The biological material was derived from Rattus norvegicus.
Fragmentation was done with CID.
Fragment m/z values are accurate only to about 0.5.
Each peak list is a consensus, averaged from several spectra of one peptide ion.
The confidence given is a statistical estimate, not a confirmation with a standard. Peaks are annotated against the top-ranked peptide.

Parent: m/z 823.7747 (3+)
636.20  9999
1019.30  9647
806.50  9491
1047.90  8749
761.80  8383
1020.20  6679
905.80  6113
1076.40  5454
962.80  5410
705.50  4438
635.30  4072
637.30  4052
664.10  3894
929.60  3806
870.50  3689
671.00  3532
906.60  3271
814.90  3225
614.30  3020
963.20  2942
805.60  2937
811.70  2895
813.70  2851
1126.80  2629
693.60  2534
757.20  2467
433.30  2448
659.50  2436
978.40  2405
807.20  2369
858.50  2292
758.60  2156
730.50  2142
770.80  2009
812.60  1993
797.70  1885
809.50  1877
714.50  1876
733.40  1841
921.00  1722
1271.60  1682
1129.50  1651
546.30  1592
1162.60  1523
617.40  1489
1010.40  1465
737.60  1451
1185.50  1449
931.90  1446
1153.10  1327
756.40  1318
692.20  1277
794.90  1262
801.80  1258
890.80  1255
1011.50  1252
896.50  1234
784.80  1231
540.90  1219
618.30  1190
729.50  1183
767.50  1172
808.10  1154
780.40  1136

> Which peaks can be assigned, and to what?
433.30 y(5)+, 546.30 y(6)+, 659.50 y(7)+, 730.50 y(8)+, 858.50 y(9)+, 929.60 y(10)+, 1129.50 y(12)+, 809.50 y(16)++, 978.40 y(19)++, 540.90 b(10)++, 614.30 b(11)++, 671.00 b(12)++, 770.80 b(14)++, 806.50 b(15)++, 870.50 b(16)++, 905.80 b(17)++, 962.80 b(18)++, 1019.30 b(19)++, 1047.90 b(20)++, 1076.40 b(21)++, 1126.80 b(22)++, 1162.60 b(23)++, 705.50 b(13)-H2O++, 714.50 b(13)++ or y(21)+++

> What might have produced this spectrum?
RDGADIHSDLFISIAQAILGGTAK (prob. 99%)

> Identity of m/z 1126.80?
m/z 1126.80 is assigned as b(22)++, that is, the first 22 residues (RDGADIHSDLFISIAQAILGGT), charge 2+.